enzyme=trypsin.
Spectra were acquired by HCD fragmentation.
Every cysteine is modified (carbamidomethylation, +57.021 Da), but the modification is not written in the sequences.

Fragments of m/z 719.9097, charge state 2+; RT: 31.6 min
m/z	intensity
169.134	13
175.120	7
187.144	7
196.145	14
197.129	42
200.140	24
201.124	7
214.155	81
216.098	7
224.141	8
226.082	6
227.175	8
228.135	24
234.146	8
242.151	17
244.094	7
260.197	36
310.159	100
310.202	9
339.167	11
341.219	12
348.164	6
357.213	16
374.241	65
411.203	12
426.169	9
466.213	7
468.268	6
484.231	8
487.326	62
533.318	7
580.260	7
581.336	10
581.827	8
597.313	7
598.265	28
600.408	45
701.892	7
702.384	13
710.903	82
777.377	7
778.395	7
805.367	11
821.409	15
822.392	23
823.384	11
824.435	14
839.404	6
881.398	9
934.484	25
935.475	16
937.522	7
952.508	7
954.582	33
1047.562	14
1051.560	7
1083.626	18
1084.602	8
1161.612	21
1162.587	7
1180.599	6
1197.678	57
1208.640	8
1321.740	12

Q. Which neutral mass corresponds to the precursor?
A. First m/z − 1.00728, then × 2: 1437.805 Da.

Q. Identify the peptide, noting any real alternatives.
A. QINEK[Biotin]IINIK
Assignment confidence: fairly confident

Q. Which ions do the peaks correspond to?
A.
200.140	internal-IN-CO
214.155	a2
216.098	internal-NE-CO
224.141	b2-H2O
226.082	internal-NE-H2O
227.175	internal-II
228.135	internal-IN
242.151	b2
244.094	internal-NE
260.197	y2
339.167	b3-NH3
341.219	internal-IIN
357.213	y3-NH3
374.241	y3
411.203	b5-H2O(2+)
468.268	internal-K[Biotin]I
487.326	y4
533.318	y7-H2O(2+)
580.260	internal-NEK[Biotin]-H2O
597.313	internal-EK[Biotin]I
598.265	internal-NEK[Biotin]
600.408	y5
710.903	precursor-H2O(2+)
821.409	b5-H2O
822.392	b5-NH3
839.404	b5
934.484	b6-H2O
935.475	b6-NH3
954.582	y6
1047.562	b7-H2O
1083.626	y7
1161.612	b8-H2O
1162.587	b8-NH3
1197.678	y8

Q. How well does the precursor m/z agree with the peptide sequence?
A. The m/z calculates to 719.9080, so the error is +2.4 ppm.

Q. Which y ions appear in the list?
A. y2, y3, y4, y5, y6, y7 and y8.

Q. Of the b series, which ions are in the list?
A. b2 and b5.

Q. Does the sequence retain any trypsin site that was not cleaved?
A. No missed cleavages.